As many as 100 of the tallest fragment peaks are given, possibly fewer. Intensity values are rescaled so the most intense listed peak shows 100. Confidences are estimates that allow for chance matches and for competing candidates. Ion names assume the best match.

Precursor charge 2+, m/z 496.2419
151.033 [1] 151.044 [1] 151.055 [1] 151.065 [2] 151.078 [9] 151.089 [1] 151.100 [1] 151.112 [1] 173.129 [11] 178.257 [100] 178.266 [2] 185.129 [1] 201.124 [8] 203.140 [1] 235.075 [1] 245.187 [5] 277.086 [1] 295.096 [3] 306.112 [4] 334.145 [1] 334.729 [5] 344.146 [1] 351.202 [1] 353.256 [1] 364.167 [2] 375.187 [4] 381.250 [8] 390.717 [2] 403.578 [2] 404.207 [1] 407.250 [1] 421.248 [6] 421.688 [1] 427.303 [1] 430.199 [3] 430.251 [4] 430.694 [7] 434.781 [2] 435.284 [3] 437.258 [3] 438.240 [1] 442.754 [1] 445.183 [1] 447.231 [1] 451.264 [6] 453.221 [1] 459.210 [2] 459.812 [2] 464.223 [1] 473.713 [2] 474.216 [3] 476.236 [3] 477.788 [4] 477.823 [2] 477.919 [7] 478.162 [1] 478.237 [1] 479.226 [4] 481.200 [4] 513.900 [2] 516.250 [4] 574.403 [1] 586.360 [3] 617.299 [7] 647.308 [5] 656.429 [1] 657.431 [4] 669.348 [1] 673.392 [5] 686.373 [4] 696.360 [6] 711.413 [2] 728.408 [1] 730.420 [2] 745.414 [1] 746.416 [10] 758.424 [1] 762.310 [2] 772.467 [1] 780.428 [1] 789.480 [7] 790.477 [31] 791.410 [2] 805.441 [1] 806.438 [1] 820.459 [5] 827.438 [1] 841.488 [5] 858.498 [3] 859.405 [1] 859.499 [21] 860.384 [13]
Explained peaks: b2 (235.075), b3 (306.112), y3 (375.187), y4-NH3 (459.210), y4 (476.236), b5 (516.250), b6 (617.299), y6-NH3 (669.348), y6 (686.373), b8 (860.384)
Match: SM[+15.9949]APLTNEI
Probability correct: 90%
Close rivals: none
PTMs: oxidation on M2 | Theoretical neutral mass: 990.4692 Da | Error: +0.0 ppm | Matched intensity: 10% | Backbone bonds with an ion: 5 of 8 | Precursor neutral mass: 990.469 Da | Order not shown by the fragments: S1-M2, P4-L5, N7-E8

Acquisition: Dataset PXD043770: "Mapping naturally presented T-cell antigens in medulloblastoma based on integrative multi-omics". The sample was prepared from Homo sapiens. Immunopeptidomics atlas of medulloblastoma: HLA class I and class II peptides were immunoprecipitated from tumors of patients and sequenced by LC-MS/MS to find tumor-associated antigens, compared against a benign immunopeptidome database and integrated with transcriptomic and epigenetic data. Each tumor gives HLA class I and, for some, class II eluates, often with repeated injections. Experimental condition: material: brain tumor tissue; clinical group: medulloblastoma; extract: HLA class I immunoprecipitation (W6/32). Prep note: protease digestion skipped. Instrument = Orbitrap Fusion Lumos; fragmentation = CID.